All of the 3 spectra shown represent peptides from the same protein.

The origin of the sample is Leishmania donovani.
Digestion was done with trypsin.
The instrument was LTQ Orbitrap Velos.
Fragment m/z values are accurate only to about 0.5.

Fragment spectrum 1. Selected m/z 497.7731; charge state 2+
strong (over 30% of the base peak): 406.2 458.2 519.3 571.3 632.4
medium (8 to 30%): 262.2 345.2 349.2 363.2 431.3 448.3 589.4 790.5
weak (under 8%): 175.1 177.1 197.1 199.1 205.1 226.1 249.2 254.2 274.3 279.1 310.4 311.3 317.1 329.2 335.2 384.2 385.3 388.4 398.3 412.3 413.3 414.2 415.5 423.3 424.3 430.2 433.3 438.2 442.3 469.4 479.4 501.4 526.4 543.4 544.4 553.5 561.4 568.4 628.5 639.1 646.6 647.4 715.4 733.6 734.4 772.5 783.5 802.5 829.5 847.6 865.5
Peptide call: FGGTILGSSR
Assignment confidence: secure, 99%
Alternative assignments: none
Peak assignments:
m/z 175.1: y1
m/z 177.1: a2
m/z 205.1: b2
m/z 262.2: b3 or y2
m/z 335.2: a4
m/z 345.2: b4-H2O
m/z 349.2: y3
m/z 363.2: b4
m/z 406.2: y4
m/z 424.3: y9^2
m/z 448.3: a5
m/z 458.2: b5-H2O
m/z 501.4: y5-H2O
m/z 519.3: y5
m/z 571.3: b6-H2O
m/z 589.4: b6
m/z 628.5: b7-H2O
m/z 632.4: y6
m/z 772.5: y8-H2O
m/z 790.5: y8
m/z 802.5: b9-H2O
m/z 829.5: y9-H2O
m/z 847.6: y9

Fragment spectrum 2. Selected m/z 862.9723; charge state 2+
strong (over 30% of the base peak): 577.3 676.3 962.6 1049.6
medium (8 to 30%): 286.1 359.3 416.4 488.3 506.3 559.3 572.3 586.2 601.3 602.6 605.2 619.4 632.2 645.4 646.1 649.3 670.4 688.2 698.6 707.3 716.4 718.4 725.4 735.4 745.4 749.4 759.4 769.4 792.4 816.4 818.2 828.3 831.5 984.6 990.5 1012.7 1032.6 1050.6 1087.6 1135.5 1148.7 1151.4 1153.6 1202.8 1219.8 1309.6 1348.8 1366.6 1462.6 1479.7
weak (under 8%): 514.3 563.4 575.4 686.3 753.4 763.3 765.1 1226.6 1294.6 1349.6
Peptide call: AAYAEAVSLNYGVGIVK
Assignment confidence: secure, 99%
Alternative assignments: none
Peak assignments:
m/z 359.3: y3
m/z 416.4: y4
m/z 488.3: b5-H2O
m/z 506.3: b5
m/z 559.3: b6-H2O
m/z 572.3: y6
m/z 577.3: b6
m/z 676.3: b7
m/z 718.4: y7-NH3
m/z 735.4: y7
m/z 745.4: b8-H2O
m/z 763.3: b8
m/z 962.6: y9
m/z 990.5: b10
m/z 1049.6: y10
m/z 1050.6: y10 M+1
m/z 1135.5: b11-H2O
m/z 1148.7: y11
m/z 1153.6: b11
m/z 1219.8: y12
m/z 1309.6: b13
m/z 1348.8: y13
m/z 1366.6: b14
m/z 1479.7: b15

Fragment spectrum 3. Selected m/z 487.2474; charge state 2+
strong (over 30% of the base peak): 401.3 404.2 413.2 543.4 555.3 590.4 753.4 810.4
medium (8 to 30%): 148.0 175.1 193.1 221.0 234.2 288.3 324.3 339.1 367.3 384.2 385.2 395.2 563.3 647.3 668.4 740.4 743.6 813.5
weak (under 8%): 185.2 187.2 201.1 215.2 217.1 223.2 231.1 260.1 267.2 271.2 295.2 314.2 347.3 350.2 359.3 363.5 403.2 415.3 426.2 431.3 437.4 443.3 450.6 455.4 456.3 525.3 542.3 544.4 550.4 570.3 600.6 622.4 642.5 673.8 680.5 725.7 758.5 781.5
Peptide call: YGYWGLSK
Assignment confidence: secure, 99%
Alternative assignments: none
Peak assignments:
m/z 193.1: a2
m/z 217.1: y2-NH3
m/z 221.0: b2
m/z 234.2: y2
m/z 347.3: y3
m/z 384.2: b3
m/z 404.2: y4
m/z 570.3: b4
m/z 590.4: y5
m/z 740.4: b6
m/z 753.4: y6
m/z 810.4: y7

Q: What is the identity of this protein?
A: ATP-dependent 6-phosphofructokinase (pfk, Q9BIC6).

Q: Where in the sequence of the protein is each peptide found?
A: YGYWGLSK (135-142), FGGTILGSSR (162-171), AAYAEAVSLNYGVGIVK (252-268).

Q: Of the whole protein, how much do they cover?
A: Coverage: 35 of 486 residues, 7%.